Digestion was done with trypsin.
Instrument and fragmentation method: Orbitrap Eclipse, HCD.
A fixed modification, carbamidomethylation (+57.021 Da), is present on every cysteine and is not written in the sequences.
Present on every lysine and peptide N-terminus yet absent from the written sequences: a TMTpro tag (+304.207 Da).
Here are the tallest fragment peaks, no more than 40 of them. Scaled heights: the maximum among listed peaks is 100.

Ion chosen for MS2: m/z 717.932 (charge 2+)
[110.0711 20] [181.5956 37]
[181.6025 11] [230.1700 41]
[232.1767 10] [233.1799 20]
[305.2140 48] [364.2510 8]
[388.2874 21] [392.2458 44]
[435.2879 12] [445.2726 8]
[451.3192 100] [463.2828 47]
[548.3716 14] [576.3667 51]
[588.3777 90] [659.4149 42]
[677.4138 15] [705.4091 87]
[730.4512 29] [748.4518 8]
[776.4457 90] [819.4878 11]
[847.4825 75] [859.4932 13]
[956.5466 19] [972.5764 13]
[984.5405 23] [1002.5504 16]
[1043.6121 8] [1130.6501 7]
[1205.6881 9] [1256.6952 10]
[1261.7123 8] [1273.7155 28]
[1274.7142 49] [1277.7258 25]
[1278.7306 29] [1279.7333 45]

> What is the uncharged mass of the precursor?
1433.849 Da = 2 × (m/z − 1.00728).

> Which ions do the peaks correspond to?
451.3192 [y_1] | 588.3777 [y_2] | 659.4149 [y_3] | 730.4512 [y_4] | 859.4932 [y_5] | 972.5764 [y_6] | 1043.6121 [y_7] | 392.2458 [b_1] | 463.2828 [b_2] | 576.3667 [b_3] | 705.4091 [b_4] | 776.4457 [b_5] | 847.4825 [b_6] | 984.5405 [b_7] | 445.2726 [b_2-18] | 364.2510 [a_1] | 435.2879 [a_2] | 548.3716 [a_3] | 677.4138 [a_4] | 748.4518 [a_5] | 819.4878 [a_6] | 956.5466 [a_7] | 110.0711 [H immonium] | 305.2140 [whole tag]

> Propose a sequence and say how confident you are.
SALEAAHK
Confidence: secure, 99%